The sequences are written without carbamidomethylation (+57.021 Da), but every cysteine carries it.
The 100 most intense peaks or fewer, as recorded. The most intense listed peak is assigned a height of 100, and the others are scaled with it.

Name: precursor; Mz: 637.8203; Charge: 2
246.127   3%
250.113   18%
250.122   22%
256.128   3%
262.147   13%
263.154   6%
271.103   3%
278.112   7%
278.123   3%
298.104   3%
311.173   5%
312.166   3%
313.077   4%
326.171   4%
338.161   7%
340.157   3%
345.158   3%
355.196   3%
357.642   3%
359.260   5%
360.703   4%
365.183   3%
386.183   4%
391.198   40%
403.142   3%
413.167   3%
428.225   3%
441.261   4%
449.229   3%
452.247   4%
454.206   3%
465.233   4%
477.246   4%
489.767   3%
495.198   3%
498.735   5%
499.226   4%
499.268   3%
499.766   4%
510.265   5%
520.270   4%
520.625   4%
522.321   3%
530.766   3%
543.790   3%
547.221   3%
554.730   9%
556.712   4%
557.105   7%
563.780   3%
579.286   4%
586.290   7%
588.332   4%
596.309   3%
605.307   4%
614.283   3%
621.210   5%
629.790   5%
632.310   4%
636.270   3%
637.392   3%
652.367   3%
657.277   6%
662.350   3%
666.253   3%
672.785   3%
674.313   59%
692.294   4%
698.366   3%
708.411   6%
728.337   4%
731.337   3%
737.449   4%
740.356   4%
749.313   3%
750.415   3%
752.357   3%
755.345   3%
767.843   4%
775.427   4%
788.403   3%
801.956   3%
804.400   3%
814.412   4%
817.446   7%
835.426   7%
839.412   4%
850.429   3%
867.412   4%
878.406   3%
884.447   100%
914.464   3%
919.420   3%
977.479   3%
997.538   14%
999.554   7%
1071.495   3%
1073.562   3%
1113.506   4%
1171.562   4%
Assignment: NYLPIPEADSR
Assignment confidence: strong, 90%
Lower-ranked matches: nothing close
PTMs: none; Elemental formula: C56H87N15O19; Precursor error: -3.3 ppm; Species: Schizosaccharomyces pombe; Neutral mass: 1273.626 Da; Order not shown by the fragments: N1-Y2, P4-I5, P6-D9, S10-R11
Ions assigned: 262.147 [y2], 674.313 [y6], 884.447 [y8], 997.538 [y9], 499.268 [y9^2], 278.112 [b2], 391.198 [b3], 657.277 [y6-17], 867.412 [y8-17], 250.122 [a2], 413.167 [internal PEAD]

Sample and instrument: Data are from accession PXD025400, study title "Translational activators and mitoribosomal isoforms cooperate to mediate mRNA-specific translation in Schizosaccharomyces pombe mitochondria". Organism(s): Schizosaccharomyces pombe 927. The sample: material: mitochondria; extract: anti-cMyc immunoprecipitate. Digestion was done with trypsin. The spectra were recorded on timsTOF Pro.